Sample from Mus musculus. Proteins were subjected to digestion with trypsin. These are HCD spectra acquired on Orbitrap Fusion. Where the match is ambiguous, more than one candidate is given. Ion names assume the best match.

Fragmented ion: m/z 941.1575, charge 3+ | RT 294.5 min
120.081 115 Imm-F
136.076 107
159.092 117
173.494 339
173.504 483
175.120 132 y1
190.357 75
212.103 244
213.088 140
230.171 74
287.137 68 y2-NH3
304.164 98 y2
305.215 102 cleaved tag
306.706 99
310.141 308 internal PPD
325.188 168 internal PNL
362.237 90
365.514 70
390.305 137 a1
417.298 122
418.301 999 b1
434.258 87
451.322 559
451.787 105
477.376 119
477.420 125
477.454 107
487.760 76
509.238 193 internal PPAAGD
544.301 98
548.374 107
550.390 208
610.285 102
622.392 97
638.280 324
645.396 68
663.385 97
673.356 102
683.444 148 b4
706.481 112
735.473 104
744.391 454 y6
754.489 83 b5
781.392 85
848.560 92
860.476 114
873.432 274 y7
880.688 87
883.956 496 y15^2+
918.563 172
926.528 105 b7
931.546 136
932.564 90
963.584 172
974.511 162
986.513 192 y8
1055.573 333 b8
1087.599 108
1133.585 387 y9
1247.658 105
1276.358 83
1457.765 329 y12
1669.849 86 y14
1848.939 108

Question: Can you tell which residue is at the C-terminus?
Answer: It is arginine (R).

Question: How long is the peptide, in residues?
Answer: Number of residues: 23.

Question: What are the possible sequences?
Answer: [+304.2071]-LPPAAGDEPPDPNLFIEPITEER
Probability: 99%

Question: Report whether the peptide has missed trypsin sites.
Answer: Missed sites: 0.